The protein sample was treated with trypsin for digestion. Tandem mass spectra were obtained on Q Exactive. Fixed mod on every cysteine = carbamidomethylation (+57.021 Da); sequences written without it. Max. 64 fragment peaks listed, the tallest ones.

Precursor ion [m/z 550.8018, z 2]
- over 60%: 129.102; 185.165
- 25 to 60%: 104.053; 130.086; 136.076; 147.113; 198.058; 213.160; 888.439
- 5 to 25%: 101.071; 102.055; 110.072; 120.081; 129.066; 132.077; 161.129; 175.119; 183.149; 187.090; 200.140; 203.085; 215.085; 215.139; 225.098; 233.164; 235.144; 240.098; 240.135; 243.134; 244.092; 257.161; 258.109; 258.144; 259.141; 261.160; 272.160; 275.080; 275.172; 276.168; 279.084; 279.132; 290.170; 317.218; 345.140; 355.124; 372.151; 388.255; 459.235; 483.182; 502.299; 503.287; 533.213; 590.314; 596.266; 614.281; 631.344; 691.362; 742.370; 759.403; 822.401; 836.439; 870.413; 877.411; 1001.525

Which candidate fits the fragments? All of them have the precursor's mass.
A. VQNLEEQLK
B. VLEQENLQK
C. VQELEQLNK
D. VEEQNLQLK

The answer is B. A count of matched b and y ions gives 3 for A, 9 for B, 5 for C and 3 for D.

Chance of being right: 99%
Peak annotations:
147.113  y1
275.172  y2
388.255  y3
502.299  y4
631.344  y5
759.403  y6
888.439  y7
1001.525  y8
213.160  b2
129.102  y1-H2O
130.086  y1-NH3
257.161  y2-H2O
258.144  y2-NH3
742.370  y6-NH3
185.165  a2
372.151  QEN internal
101.071  immonium Q
102.055  immonium E